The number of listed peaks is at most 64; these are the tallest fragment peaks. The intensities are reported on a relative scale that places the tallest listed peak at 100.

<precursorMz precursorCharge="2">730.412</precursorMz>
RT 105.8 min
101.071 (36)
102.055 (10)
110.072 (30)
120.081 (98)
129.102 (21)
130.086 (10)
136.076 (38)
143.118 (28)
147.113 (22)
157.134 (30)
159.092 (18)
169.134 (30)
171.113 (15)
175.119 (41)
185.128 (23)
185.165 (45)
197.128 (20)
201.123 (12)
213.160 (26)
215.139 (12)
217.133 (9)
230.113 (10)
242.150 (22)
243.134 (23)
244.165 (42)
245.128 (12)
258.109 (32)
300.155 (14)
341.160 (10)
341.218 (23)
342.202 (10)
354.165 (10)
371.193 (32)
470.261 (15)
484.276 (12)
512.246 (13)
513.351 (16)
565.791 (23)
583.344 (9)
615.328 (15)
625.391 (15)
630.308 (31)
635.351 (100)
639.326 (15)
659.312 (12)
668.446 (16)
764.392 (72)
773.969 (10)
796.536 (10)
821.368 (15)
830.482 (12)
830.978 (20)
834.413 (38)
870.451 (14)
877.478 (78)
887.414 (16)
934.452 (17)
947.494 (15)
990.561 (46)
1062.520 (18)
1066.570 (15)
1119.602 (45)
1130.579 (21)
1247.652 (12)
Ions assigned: 101.071 Q immonium; 102.055 E immonium; 136.076 Y immonium; 175.119 y1; 185.165 a2; 213.160 b2; 341.218 b3; 371.193 internal LQE; 470.261 b4; 484.276 internal LQEL; 583.344 b5; 615.328 y10-18(2+); 635.351 y5; 764.392 y6; 877.478 y7; 990.561 y8; 1119.602 y9; 1247.652 y10
Peptide call: VLQELIEPYSLR (prob. 99%)
PTMs: none
Explained intensity: 41%
Backbone bonds with an ion: 7 of 11
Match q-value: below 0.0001
Observed mass: 1458.809 Da
Order not shown by the fragments: V1-L2, P8-L11

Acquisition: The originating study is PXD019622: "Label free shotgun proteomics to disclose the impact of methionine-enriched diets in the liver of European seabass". Sample organism: Dicentrarchus labrax. The sample: material: liver; time: 85 days of feeding. Digestion of the proteins employed trypsin. Data were collected on Q Exactive.